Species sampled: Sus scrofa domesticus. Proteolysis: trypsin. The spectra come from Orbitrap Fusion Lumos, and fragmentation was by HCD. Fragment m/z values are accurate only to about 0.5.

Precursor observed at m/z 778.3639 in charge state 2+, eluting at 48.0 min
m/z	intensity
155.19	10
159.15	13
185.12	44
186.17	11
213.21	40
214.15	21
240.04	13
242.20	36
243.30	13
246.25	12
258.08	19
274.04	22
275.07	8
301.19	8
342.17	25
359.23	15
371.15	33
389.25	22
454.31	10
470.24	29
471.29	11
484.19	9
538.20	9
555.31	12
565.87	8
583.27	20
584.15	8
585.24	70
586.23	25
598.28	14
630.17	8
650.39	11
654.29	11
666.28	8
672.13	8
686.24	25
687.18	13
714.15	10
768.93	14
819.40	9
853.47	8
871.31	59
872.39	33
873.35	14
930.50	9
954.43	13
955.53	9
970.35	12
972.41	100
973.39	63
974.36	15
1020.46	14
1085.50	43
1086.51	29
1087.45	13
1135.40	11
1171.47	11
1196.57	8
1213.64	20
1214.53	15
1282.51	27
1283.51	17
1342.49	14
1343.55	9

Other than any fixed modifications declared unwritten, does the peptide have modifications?
Affirmative: carbamidomethylation on C2 and a heavy SILAC label on K13.

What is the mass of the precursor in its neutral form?
Applying (m/z − 1.00728) × 2 yields 1554.713 Da.

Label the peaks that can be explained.
155.19 y1+, 246.25 a2+, 274.04 b2+, 371.15 y3+, 484.19 y4+, 585.24 y5+, 586.23 y5+ M+1, 650.39 b5+, 654.29 y6-H2O+, 672.13 y6+, 819.40 y7+, 954.43 b8-NH3+, 955.53 b8-NH3+ M+1, 1020.46 y9+, 1135.40 y10+, 1282.51 y11+, 1283.51 y11+ M+1

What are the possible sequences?
LC(cam)FDNSFSTISEK(+8), firm, 98%

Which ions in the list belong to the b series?
b2 and b5.